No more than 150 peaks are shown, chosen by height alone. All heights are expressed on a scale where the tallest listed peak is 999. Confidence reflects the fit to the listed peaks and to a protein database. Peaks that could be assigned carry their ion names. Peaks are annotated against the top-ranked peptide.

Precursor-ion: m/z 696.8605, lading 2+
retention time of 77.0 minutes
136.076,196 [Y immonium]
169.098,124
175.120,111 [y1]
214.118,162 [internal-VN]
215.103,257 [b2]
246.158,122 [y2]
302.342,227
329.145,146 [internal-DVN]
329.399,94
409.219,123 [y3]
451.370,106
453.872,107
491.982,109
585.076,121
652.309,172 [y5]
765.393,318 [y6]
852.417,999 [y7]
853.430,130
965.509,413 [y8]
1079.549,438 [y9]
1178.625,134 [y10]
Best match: VDVNLSINEYAR (99%)
Mods: none
Calculated mass: 1391.7045 Da
Mass error: +1.4 ppm
Intensity explained: 78%
Cleavages seen: 9 of 11
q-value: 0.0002
Taxon: Saccharomyces cerevisiae
Residues the ladder does not order: V1-D2, N8-E9

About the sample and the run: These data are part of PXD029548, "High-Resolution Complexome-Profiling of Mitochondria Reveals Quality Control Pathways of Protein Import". The origin of the sample is Saccharomyces cerevisiae. The sample: material: isolated mitochondria; extract: digitonin-solubilised protein complexes, blue native gel slice; fraction: gel slice 113. Proteins were digested with trypsin. Spectra were acquired on Orbitrap Exploris 480.